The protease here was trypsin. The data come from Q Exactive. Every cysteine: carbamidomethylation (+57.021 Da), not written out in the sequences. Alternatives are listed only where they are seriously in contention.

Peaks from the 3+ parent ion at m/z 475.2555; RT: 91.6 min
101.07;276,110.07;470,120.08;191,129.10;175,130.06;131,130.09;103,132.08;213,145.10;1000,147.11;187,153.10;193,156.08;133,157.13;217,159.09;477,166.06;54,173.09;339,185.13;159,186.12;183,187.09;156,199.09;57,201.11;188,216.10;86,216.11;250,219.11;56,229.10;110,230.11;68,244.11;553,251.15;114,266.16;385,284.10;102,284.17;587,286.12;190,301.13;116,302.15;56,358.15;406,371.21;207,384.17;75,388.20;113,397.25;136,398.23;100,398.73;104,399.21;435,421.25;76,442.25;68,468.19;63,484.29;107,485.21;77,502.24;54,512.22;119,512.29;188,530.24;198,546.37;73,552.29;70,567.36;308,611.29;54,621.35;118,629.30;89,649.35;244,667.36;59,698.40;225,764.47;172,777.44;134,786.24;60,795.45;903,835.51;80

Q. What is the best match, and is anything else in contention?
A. TAGWNVPMGLIHK
P(correct): 99%

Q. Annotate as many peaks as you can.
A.
- 110.07: immonium H
- 129.10: y(1)-H2O
- 130.09: y(1)-NH3
- 145.10: a(2)
- 147.11: y(1)
- 159.09: immonium W
- 173.09: b(2)
- 201.11: internal-PM-CO
- 216.11: internal-GW-CO
- 229.10: internal-PM
- 230.11: b(3)
- 244.11: internal-GW
- 251.15: internal-IH
- 266.16: y(2)-H2O
- 284.17: y(2)
- 286.12: internal-PMG
- 301.13: internal-WN
- 302.15: internal-MGL
- 358.15: internal-GWN
- 397.25: y(3)
- 398.23: y(7)++
- 399.21: internal-PMGL
- 421.25: internal-GLIH
- 502.24: a(5)
- 512.22: b(5)-H2O
- 512.29: internal-PMGLI
- 530.24: b(5)
- 567.36: y(5)
- 611.29: b(6)-H2O
- 629.30: b(6)
- 649.35: internal-PMGLIH
- 698.40: y(6)
- 795.45: y(7)